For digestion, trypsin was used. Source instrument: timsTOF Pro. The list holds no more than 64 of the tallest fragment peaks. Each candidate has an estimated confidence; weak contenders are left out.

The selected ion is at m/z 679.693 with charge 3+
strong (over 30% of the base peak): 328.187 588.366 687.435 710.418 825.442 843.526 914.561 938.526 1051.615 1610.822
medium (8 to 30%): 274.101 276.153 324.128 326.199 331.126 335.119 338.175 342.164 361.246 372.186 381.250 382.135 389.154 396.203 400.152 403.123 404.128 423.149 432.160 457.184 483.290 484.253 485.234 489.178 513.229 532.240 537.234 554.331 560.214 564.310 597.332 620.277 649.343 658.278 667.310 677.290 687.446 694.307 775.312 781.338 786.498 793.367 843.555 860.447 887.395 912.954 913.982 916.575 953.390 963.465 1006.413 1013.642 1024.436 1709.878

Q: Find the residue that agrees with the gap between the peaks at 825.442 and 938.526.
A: Here the gap is 113.084, a match for leucine or isoleucine (L/I) with its residue mass of 113.084.

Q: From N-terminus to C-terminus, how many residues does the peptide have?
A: 19 residues.

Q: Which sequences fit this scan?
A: VLDVGC(cam)GEGVLLDLLAHEK (firm)

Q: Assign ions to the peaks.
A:
276.153	y2
328.187	b3
484.253	y4
597.332	y5
710.418	y6
825.442	y7
887.395	b9
912.954	y17++
938.526	y8
1051.615	y9
1610.822	y15
1709.878	y16
Looks chimeric with: DGASSIYGSDAVAGVVNIITK [z=3] - b4 331.126, y3 361.246, y5 588.366, y6 687.435, b7 694.307, y8 843.526, y9 914.561